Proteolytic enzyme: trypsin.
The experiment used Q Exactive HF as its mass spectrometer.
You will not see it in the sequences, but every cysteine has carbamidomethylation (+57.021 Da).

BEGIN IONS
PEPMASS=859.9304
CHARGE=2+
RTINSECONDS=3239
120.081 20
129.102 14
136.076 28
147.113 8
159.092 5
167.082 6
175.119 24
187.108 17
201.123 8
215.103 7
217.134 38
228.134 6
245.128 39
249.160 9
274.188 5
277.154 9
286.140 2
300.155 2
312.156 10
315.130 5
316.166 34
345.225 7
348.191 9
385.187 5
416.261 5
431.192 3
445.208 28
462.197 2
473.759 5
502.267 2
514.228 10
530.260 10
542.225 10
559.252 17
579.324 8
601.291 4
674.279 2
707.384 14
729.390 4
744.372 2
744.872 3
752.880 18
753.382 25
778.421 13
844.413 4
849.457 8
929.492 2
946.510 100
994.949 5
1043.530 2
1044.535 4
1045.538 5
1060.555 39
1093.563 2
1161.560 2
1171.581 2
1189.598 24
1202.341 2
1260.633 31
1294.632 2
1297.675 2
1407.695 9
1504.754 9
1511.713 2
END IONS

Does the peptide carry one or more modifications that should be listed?
No reportable modification.

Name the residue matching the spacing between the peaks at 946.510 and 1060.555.
The spacing of 114.045 matches asparagine (N), whose residue mass is 114.043.

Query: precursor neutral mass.
The value is 1717.846 Da, the product of (m/z − 1.00728) and 2.

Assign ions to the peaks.
175.119 y1 +R | 274.188 y2 +V | 345.225 y3 +A | 416.261 y4 +A | 579.324 y5 +Y | 707.384 y6 +Q | 778.421 y7 +A | 849.457 y8 +A | 946.510 y9 +P | 473.759 y9 2+ | 1060.555 y10 +N | 1189.598 y11 +E | 1260.633 y12 +A | 1407.695 y13 +F | 1504.754 y14 +P | 752.880 y14 2+ | 215.103 b2 +DV | 312.156 b3 +P | 530.260 b5 +FA | 929.492 y9-NH3 | 1043.530 y10-NH3 | 1171.581 y11-H2O | 744.372 y14-NH3 2+ | 187.108 a2 | 502.267 a5 | 217.134 int(PF-CO) | 245.128 int(PF) | 315.130 int(AEN) | 316.166 int(PFA) | 445.208 int(PFAE) | 462.197 int(FAEN) | 559.252 int(PFAEN) | 120.081 Imm-F | 136.076 Imm-Y | 744.872 y14-NH3 2+ M+1 | 753.382 y14 2+ M+1

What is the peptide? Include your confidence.
DVPFAENPAAQYAAVR
Confidence in the match: high, 99%

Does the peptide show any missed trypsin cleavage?
None were missed.